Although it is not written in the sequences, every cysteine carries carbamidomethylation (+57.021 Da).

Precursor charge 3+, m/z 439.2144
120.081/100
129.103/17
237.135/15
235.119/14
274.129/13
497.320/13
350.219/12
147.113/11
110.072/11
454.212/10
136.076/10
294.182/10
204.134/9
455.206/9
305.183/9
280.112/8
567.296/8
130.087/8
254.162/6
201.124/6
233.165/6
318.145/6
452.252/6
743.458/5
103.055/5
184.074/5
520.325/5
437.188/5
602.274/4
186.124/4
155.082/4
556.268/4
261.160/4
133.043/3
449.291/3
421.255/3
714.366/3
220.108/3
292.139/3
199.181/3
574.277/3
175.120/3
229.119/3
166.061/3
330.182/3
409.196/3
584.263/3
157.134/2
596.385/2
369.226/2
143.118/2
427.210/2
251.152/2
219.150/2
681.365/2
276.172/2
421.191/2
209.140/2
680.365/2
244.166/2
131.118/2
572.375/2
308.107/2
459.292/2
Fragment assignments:
ion	m/z
y1 +K	147.113
y2 +F	294.182
y3 +C	454.212
y4 +L	567.296
y5 +F	714.366
b2 +HP	235.119
b3 +G	292.139
b4 +Y	455.206
b5 +F	602.274
y1-H2O	129.103
y1-NH3	130.087
y2-H2O	276.172
b3-H2O	274.129
b5-H2O	584.263
a4	427.210
a5	574.277
int. PG	155.082
int. FL-CO	233.165
int. FL	261.160
int. CF-CO	280.112
int. CF	308.107
int. PGY	318.145
int. FLC	421.191
H immonium	110.072
F immonium	120.081
C(cam) immonium	133.043
Y immonium	136.076
Leading candidate: HPGYFFLCFK
Confidence in the match: 0.99
Chemical formula: C66H86N14O13S
Explained intensity: 63%
Bond coverage: 8 of 9
Source protein: Transcription elongation factor spt-6 (spt-6, Q8NIV6)
Taxon: Neurospora crassa
Order not fixed by the main ion series: H1-P2

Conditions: The material is from Neurospora crassa. Conditions of this sample: strain: FGSC 2489; genotype: wild type; medium: Vogel's salts, pre-grown on 2% sucrose; treatment: D-galacturonic acid + L-rhamnose; dose: 1 mM each; time: 2 minute. Protease: trypsin. Run on Q Exactive.